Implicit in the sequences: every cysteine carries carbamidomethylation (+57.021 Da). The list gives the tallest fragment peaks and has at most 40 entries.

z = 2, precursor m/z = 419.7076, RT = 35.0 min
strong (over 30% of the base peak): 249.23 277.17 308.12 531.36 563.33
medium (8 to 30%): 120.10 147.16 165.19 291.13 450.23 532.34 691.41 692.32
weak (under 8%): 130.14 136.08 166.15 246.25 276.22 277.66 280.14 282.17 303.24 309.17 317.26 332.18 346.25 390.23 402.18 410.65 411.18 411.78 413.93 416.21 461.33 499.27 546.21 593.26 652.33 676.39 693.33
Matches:
  FCDVAVK 99%
PTMs: only the fixed ones
Share of listed intensity explained: 36%
Bonds covered: 5 of 6
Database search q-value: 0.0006
Ion assignments: 130.14 y1-NH3 | 147.16 y1 | 246.25 y2 | 280.14 a2 | 291.13 b2-NH3 | 308.12 b2 | 317.26 y3 | 346.25 y6 2+ | 531.36 y5 | 532.34 y5 M+1 | 593.26 b5 | 691.41 y6

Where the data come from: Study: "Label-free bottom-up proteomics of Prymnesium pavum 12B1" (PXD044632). The sample comes from Prymnesium parvum. The protease here was trypsin. Instrument: Orbitrap Fusion; fragmentation: CID. Expect fragment mass errors of up to 0.5 m/z.